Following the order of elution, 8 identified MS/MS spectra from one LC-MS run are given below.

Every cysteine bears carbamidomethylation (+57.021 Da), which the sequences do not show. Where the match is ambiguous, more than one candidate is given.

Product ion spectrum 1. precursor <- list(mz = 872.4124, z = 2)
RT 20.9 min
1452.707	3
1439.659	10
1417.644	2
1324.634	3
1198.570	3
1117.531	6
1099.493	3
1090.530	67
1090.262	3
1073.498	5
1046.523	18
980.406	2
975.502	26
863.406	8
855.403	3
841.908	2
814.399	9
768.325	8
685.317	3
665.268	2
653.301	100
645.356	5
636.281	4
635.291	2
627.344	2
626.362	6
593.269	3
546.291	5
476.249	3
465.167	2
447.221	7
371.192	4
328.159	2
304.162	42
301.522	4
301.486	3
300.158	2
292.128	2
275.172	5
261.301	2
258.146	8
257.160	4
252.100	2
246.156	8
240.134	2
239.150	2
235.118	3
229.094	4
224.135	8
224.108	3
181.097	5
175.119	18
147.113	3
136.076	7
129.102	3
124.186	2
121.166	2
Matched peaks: 175.119 -> y1, 235.118 -> int HP, 300.158 -> b3, 304.162 -> y2, 371.192 -> b4, 626.362 -> b6, 635.291 -> y5-H2O, 653.301 -> y5, 768.325 -> y6, 814.399 -> y14^2+, 863.406 -> precursor-NH3^2+, 975.502 -> b9, 980.406 -> y8, 1073.498 -> b10-NH3, 1090.530 -> b10, 1324.634 -> b12, 1439.659 -> b13
Proposed sequence: DLAAVRHPDDPHDER picked at isotope +1
Conf.: 90%
Also possible: nothing close
PTMs: none | Elemental formula: C72H111N25O26 | Monoisotopic mass: 1741.8132 Da | Bond coverage: 10 of 14

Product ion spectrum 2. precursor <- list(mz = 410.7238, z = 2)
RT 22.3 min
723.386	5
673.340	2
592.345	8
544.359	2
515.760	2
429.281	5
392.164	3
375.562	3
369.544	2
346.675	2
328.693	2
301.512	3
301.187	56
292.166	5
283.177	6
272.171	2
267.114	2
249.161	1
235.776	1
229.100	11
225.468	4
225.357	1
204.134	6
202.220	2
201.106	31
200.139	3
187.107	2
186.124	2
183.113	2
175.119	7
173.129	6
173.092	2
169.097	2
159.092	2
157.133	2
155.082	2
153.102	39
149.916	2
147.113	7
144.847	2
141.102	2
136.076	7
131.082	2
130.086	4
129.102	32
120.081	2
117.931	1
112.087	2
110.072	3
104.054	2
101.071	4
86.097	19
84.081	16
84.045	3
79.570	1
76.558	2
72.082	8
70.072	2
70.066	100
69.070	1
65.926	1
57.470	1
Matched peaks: 70.066 -> imm(P), 84.081 -> imm(K-NH3), 104.054 -> imm(M), 129.102 -> y1-H2O, 130.086 -> y1-NH3, 136.076 -> imm(Y), 147.113 -> y1, 155.082 -> int PG, 186.124 -> y2-H2O, 187.107 -> y2-NH3, 201.106 -> a2, 204.134 -> y2, 229.100 -> b2, 283.177 -> y3-H2O, 292.166 -> int YK, 301.187 -> y3, 392.164 -> b3, 429.281 -> y4, 592.345 -> y5, 723.386 -> y6
Proposed sequence: PMYKPGK
Conf.: 99%
Also possible: nothing close
PTMs: none | Elemental formula: C38H61N9O9S | Monoisotopic mass: 819.4313 Da | Bond coverage: 6 of 6 | Cleavage: one end was not made by the enzyme

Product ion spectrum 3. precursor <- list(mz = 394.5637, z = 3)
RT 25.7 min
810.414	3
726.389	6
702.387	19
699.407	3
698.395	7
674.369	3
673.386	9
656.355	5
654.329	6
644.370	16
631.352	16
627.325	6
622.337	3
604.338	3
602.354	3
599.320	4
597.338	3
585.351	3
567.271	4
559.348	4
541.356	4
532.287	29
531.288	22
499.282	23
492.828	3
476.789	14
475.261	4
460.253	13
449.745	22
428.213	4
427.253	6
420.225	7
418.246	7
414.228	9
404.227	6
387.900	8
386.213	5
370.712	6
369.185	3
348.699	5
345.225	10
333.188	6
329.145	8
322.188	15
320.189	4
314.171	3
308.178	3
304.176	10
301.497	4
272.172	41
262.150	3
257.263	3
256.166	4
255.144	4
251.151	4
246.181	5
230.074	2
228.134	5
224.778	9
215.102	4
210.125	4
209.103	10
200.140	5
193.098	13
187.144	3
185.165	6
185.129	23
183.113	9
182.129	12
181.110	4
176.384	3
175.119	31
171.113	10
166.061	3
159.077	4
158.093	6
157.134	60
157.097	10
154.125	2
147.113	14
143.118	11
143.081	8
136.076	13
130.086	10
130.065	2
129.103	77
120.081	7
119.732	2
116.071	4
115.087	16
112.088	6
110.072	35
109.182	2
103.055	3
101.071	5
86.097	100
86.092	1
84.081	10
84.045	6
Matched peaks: 86.097 -> imm(L/I), 110.072 -> imm(H), 112.088 -> imm(R-NH3), 129.103 -> a2, 157.097 -> b2, 158.093 -> y1-NH3, 175.119 -> y1, 200.140 -> a3, 210.125 -> b3-H2O, 228.134 -> b3, 322.188 -> int ALH, 333.188 -> y3, 386.213 -> y4-H2O, 404.227 -> y4, 420.225 -> y9^2+, 475.261 -> y5, 532.287 -> y6, 631.352 -> y7, 702.387 -> y8
Proposed sequence: GVALHAVGAASAR picked at isotope +2
Conf.: 90%
Also possible: nothing close
PTMs: none | Elemental formula: C50H86N18O15 | Monoisotopic mass: 1178.6520 Da | Bond coverage: 10 of 12

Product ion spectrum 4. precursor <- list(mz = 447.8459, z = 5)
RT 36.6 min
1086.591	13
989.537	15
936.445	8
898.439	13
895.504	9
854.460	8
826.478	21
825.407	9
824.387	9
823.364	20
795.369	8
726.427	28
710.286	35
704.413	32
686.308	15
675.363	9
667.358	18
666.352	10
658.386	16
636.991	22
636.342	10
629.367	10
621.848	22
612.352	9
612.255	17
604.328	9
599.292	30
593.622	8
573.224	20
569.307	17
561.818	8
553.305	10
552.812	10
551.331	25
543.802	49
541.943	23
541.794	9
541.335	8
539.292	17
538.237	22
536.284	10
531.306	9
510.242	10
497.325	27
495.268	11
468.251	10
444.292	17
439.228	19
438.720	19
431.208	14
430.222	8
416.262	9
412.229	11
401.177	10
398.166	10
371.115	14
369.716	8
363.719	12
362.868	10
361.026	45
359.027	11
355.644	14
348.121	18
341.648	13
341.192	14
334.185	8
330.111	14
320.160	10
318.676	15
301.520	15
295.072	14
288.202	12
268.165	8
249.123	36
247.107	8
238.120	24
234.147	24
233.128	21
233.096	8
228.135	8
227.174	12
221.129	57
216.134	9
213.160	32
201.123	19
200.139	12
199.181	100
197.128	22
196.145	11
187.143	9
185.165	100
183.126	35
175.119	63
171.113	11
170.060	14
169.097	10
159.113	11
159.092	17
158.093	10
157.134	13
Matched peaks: 185.165 -> a2, 213.160 -> b2, 216.134 -> y2-H2O, 234.147 -> y2, 362.868 -> y9^3+, 401.177 -> int DER, 495.268 -> y8^2+, 538.237 -> int ERDH, 541.335 -> y5, 541.943 -> y13^3+, 543.802 -> y9^2+, 599.292 -> y15^3+, 636.991 -> y16^3+, 826.478 -> y7, 898.439 -> y15^2+, 989.537 -> y8, 1086.591 -> y9
Proposed sequence: VILIGDERDHPYERPPLSK picked at isotope +1
Conf.: 99%
Also possible: nothing close
PTMs: none | Elemental formula: C100H160N28O30 | Monoisotopic mass: 2233.1855 Da | Bond coverage: 9 of 18

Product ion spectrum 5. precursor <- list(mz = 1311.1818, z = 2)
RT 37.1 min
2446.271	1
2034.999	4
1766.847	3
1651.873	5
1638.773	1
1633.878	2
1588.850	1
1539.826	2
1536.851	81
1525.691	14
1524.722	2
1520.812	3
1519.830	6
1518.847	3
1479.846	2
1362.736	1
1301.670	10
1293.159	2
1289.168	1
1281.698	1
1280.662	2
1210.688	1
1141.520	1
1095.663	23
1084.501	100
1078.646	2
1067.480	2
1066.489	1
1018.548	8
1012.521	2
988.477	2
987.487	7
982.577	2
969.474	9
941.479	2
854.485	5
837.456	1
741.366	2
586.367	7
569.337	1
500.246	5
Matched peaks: 500.246 -> int DRVE, 569.337 -> y5-NH3, 586.367 -> y5, 741.366 -> b7, 837.456 -> y8-NH3, 854.485 -> y8, 941.479 -> a9, 969.474 -> b9, 982.577 -> y9, 1018.548 -> y19^2+, 1066.489 -> b10-H2O, 1067.480 -> b10-NH3, 1078.646 -> y10-NH3, 1084.501 -> b10, 1095.663 -> y10, 1141.520 -> b11, 1210.688 -> y11, 1301.670 -> precursor-H2O^2+, 1518.847 -> y15-H2O, 1519.830 -> y15-NH3, 1525.691 -> b15, 1536.851 -> y15, 1633.878 -> y16-H2O, 1638.773 -> b16, 1651.873 -> y16, 1766.847 -> b17, 2034.999 -> b20
Proposed sequence: GLNQGDRVEN(+0.98)GPTADIKPGNNLALR picked at isotope +1
Conf.: 90%
Also possible: nothing close
PTMs: deamidation on N10 | Elemental formula: C109H182N36O39 | Monoisotopic mass: 2619.3365 Da | Bond coverage: 10 of 24

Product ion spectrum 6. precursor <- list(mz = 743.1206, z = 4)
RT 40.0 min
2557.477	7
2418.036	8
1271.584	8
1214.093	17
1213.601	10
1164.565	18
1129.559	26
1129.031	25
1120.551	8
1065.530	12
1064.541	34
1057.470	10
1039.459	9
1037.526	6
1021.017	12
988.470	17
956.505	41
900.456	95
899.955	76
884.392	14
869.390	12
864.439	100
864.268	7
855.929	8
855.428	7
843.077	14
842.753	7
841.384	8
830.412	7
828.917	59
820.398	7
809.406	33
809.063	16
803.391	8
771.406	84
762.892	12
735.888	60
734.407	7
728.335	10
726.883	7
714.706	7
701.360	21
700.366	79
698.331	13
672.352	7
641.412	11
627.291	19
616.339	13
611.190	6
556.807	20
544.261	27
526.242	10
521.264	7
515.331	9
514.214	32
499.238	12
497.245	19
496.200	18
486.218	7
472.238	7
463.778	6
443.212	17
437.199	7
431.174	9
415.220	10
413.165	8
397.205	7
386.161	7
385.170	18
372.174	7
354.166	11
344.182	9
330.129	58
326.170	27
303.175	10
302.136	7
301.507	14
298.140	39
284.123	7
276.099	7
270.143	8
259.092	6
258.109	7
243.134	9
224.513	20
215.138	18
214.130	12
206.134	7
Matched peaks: 215.138 -> int LT, 243.134 -> int EL, 258.109 -> int AAD, 259.092 -> int EE, 270.143 -> int TPA, 298.140 -> int PAE, 302.136 -> a3, 303.175 -> y2, 326.170 -> int ELT-H2O, 330.129 -> b3, 344.182 -> int ELT, 354.166 -> int EEL-H2O, 372.174 -> int EEL, 385.170 -> int PAES, 415.220 -> a4, 443.212 -> b4, 463.778 -> y7^2+, 514.214 -> int PAESE, 526.242 -> b5-H2O, 544.261 -> b5, 556.807 -> y9^2+, 641.412 -> y5, 700.366 -> y12^2+, 726.883 -> y13-H2O^2+, 735.888 -> y13^2+, 762.892 -> y14-NH3^2+, 771.406 -> y14^2+, 809.063 -> y23^3+, 820.398 -> y15-NH3^2+, 828.917 -> y15^2+, 841.384 -> b8, 842.753 -> y24^3+, 855.428 -> y16-H2O^2+, 855.929 -> y16-NH3^2+, 864.439 -> y16^2+, 899.955 -> y17^2+, 900.456 -> y17^2+ isotope, 956.505 -> y18^2+, 1021.017 -> y19^2+, 1039.459 -> b10-H2O, 1057.470 -> b10, 1064.541 -> y20^2+, 1120.551 -> y21-NH3^2+, 1164.565 -> y22^2+
Proposed sequence: AEELTPAESELAADAAGTEGEERPIKQR picked at isotope +1
Conf.: 99%
Also possible: nothing close
PTMs: none | Elemental formula: C123H202N36O49 | Monoisotopic mass: 2967.4421 Da | Bond coverage: 17 of 27

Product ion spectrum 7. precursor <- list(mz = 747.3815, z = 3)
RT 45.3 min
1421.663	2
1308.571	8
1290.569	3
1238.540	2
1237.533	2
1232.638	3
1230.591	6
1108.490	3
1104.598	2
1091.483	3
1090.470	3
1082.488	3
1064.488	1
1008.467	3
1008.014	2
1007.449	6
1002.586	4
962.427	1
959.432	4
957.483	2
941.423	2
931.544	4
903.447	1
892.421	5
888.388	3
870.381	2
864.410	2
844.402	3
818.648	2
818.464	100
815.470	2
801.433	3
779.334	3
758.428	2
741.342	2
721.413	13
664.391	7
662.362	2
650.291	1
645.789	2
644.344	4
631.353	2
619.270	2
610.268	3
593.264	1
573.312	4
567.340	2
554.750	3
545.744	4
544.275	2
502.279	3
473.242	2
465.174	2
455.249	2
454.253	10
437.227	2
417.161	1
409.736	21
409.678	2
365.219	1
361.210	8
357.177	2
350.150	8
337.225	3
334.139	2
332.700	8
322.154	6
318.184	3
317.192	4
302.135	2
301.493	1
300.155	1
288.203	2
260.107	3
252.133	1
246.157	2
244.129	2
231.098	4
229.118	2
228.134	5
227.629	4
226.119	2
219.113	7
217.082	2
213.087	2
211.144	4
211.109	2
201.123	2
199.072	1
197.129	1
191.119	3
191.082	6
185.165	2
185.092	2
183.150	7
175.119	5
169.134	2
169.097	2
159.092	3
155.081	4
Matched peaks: 155.081 -> int PG, 159.092 -> imm(W), 175.119 -> y1, 183.150 -> int IP-CO, 199.072 -> int DT-H2O, 201.123 -> int LD-CO, 211.144 -> int IP, 213.087 -> int TE-H2O, 217.082 -> int DT, 219.113 -> y4-NH3^2+, 227.629 -> y4^2+, 229.118 -> int LD, 231.098 -> int TE, 244.129 -> int DK, 246.157 -> y2, 252.133 -> int PGP, 300.155 -> int GEL, 302.135 -> int TEA, 317.192 -> y3, 322.154 -> a2, 332.700 -> y6^2+, 350.150 -> b2, 361.210 -> y7^2+, 365.219 -> int IPGP, 409.736 -> y8^2+, 417.161 -> int DTEA, 437.227 -> y4-NH3, 454.253 -> y4, 465.174 -> b3, 502.279 -> int PGPLH, 545.744 -> b9-H2O^2+, 554.750 -> b9^2+, 567.340 -> y5, 573.312 -> int PGPLHA, 593.264 -> b4, 610.268 -> b10-H2O^2+, 619.270 -> b10^2+, 645.789 -> b11-H2O^2+, 650.291 -> b5, 664.391 -> y6, 721.413 -> y7, 779.334 -> b6, 801.433 -> y8-NH3, 818.464 -> y8, 892.421 -> b7, 931.544 -> y9, 1002.586 -> y10, 1007.449 -> b8, 1090.470 -> b9-H2O, 1091.483 -> b9-NH3, 1108.490 -> b9, 1237.533 -> b10, 1238.540 -> b10 isotope, 1290.569 -> b11-H2O, 1308.571 -> b11, 1421.663 -> b12
Proposed sequence: YWDKGELDTEAIPGPLHAAR picked at isotope +1
Conf.: 99%
Also possible: nothing close
PTMs: none | Elemental formula: C101H151N27O31 | Monoisotopic mass: 2238.1069 Da | Bond coverage: 18 of 19

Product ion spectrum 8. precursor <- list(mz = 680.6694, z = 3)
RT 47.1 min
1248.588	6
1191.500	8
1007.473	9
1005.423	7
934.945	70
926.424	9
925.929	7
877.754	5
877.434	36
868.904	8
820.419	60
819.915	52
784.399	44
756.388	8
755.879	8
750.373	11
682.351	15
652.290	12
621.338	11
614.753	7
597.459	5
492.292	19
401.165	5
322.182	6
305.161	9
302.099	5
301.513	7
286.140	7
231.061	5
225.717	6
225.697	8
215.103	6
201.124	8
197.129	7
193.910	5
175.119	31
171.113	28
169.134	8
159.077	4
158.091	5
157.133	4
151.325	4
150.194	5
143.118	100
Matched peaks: 143.118 -> a2, 158.091 -> y1-NH3, 171.113 -> b2, 175.119 -> y1, 201.124 -> int TV, 215.103 -> int VD, 231.061 -> int DD, 286.140 -> b3, 302.099 -> int DDA, 305.161 -> y2-NH3, 322.182 -> y2, 401.165 -> b4, 492.292 -> y4, 621.338 -> y5, 682.351 -> y11^2+, 750.373 -> y6, 755.879 -> y12^2+, 784.399 -> y13^2+, 819.915 -> y14^2+, 820.419 -> y14^2+ isotope, 868.904 -> y15-NH3^2+, 877.434 -> y15^2+, 925.929 -> y16-H2O^2+, 926.424 -> y16-NH3^2+, 934.945 -> y16^2+, 1007.473 -> y8
Proposed sequence: AVDDAGFTVRQEEEGLFR picked at isotope +1
Conf.: 99%
Also possible: nothing close
PTMs: none | Elemental formula: C88H135N25O31 | Monoisotopic mass: 2037.9756 Da | Bond coverage: 12 of 17

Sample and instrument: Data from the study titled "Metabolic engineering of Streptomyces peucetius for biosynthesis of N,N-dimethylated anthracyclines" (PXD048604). In terms of species, the sample is from Streptomyces peucetius subsp. caesius. Enzyme: trypsin. Fragmentation: HCD; instrument: Q Exactive HF.